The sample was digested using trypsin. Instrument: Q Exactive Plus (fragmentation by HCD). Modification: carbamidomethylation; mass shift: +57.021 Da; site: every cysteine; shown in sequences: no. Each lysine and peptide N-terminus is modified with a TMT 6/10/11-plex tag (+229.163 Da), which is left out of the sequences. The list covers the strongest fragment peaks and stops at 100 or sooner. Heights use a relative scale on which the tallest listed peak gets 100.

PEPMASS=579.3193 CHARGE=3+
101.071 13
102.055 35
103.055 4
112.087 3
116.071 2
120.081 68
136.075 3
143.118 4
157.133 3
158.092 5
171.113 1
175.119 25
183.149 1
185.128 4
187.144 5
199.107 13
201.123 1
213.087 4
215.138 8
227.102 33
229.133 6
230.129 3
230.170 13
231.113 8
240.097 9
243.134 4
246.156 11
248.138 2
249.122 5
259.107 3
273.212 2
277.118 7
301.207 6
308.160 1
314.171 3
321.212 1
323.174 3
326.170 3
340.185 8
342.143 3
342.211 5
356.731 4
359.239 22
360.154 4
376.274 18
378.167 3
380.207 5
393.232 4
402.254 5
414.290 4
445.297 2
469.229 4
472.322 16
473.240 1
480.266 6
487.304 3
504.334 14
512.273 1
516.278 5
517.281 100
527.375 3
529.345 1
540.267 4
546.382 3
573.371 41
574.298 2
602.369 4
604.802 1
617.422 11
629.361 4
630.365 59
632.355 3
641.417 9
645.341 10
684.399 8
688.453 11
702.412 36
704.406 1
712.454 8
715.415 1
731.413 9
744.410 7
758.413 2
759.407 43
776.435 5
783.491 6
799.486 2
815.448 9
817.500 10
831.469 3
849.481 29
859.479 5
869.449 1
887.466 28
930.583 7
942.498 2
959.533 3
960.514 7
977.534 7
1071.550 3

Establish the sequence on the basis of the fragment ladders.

A precursor at m/z 579.3193 with charge 3+ means a neutral mass of 1734.936 Da.

y series, C-terminal end first, starting from the mass of water plus a proton (19.018):
y1 175.119: +156.101 = R
y2 246.156: +71.037 = A
y3 359.239: +113.083 = L/I
y4 472.322: +113.083 = L/I
y5 573.371: +101.049 = T
y6 702.412: +129.041 = E
y7 849.481: +147.069 = F
y8 977.534: +128.053 = Q
Gap between the last y ion and the whole peptide (MH+): 758.41 = residues not identified by this step

b series from the N-terminal end, starting value H+ (1.007):
b1 301.207: +300.200 = A with the terminal +229.16
b2 402.254: +101.047 = T
b3 517.281: +115.027 = D
b4 630.365: +113.084 = L/I
b5 759.407: +129.042 = E
b6 887.466: +128.059 = Q

The spectrum matches ATDLEQFETILAR, whose calculated mass is 1734.936 Da. Note that the steps do not separate L from I.

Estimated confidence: 99%
Peak labels: 101.071 Q immonium, 102.055 E immonium, 112.087 R-NH3 immonium, 120.081 F immonium, 157.133 int(LA-CO), 158.092 y1-NH3, 175.119 y1, 185.128 int(LA), 187.144 int(TI-CO), 215.138 int(TI), 230.170 cleaved tag, 243.134 int(LE), 246.156 y2, 249.122 int(FE-CO), 259.107 int(FE-H2O), 273.212 a1, 277.118 int(FE), 301.207 b1, 342.211 y3-NH3, 359.239 y3, 360.154 int(FET-H2O), 378.167 int(FET), 402.254 b2, 472.322 y4, 480.266 y8-H2O++, 517.281 b3, 573.371 y5, 602.369 a4, 630.365 b4, 684.399 y6-H2O, 702.412 y6, 731.413 a5, 759.407 b5, 831.469 y7-H2O, 849.481 y7, 869.449 b6-H2O, 887.466 b6, 959.533 y8-H2O, 960.514 y8-NH3, 977.534 y8